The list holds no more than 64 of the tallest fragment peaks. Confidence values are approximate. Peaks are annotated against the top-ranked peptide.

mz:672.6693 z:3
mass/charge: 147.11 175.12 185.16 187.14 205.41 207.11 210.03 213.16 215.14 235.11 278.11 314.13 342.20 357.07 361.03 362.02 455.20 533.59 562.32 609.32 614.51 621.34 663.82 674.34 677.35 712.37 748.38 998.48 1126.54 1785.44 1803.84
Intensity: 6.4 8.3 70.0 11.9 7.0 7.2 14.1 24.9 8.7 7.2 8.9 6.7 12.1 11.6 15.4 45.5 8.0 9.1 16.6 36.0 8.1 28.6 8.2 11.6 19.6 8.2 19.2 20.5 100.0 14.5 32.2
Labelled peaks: 147.11 is y1 | 562.32 is y5 | 677.35 is y6 | 748.38 is y7 | 998.48 is y9 | 1126.54 is y11 | 1803.84 is y17 | 213.16 is b2 | 342.20 is b3 | 185.16 is a2 | 207.11 is int(AY-CO) | 235.11 is int(AY) | 278.11 is int(YN)
Call: IVEAYNSIGASYAN[Deamidated]TDKAK (prob. 90%)
Elemental formula: C88H138N22O32 | Calculated mass: 2014.9848 Da | Bonds covered: 8 of 18 | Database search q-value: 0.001 | Protein match: Tetratricopeptide repeat-containing protein (SAMN05444388_1117, A0A1M5T6F1) | Order not fixed by the main ion series: I1-V2, A4-I8, G9-A10, S11-Y12, T15-A18

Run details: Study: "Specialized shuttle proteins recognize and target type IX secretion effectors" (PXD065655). Taxon: Flavobacterium johnsoniae. Proteins were cut into peptides with trypsin. Data acquired on Q Exactive Plus. Peaks come from MaxQuant's processed lists, in which most multiply charged fragments are given as 1+.